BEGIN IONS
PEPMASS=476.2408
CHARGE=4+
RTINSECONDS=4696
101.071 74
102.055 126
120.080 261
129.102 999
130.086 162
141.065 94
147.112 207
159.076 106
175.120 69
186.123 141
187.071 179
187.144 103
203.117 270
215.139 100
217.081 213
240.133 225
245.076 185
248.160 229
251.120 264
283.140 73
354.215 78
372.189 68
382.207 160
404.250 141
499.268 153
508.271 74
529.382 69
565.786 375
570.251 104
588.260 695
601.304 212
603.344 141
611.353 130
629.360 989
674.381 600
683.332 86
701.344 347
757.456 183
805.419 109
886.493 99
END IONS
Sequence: GKGETDLADEEKPQGVTK
Conf.: confident
PTMs: none; Formula: C79H132N22O32; Monoisotopic mass: 1900.9378 Da; Error: -1.9 ppm; Cleavages seen: 12 of 17; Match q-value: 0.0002; Protein: Carbon starvation protein A, putative (VC_0687, Q9KU42); Precursor neutral mass: 1900.934 Da; Residues the ladder does not order: G1-K2, G3-E4, T5-D6, P13-Q14, G15-V16
Ions assigned: 129.102 is y1-H2O, 629.360 is y6, 588.260 is b6, 565.786 is y10++, 701.344 is b7, 248.160 is y2, 217.081 is TD internal, 601.304 is y11++, 147.112 is y1, 245.076 is DE internal, 757.456 is y7, 187.071 is GE internal, 130.086 is y1-NH3, 382.207 is PQGV internal, 499.268 is y9-H2O++, 404.250 is y4, 186.123 is b2, 611.353 is y6-H2O, 102.055 is imm. E, 159.076 is GE-CO internal, 570.251 is b6-H2O, 886.493 is y8, 683.332 is b7-H2O, 354.215 is KPQ internal, 508.271 is y9++, 101.071 is imm. Q, 283.140 is PQG internal, 372.189 is b4

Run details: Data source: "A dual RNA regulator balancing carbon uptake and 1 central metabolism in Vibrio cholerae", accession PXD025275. Source species: Vibrio cholerae O1 biovar El Tor str. N16961. Co-immunoprecipitation proteomics to identify proteins binding the small protein VcdP in Vibrio cholerae. Wild-type cells carrying an empty vector control or a SPA-tagged VcdP over-expression plasmid were pulled down with anti-FLAG antibody, in three replicates each. Sample conditions: material: cell lysate immunoprecipitate; genotype: wild type with SPA-tagged vcdP over-expression plasmid; treatment: anti-FLAG pull-down; medium: LB; time: mid-log phase. Enzymatic digestion was performed using trypsin. The instrument in this experiment was Q Exactive Plus; ions were fragmented by HCD.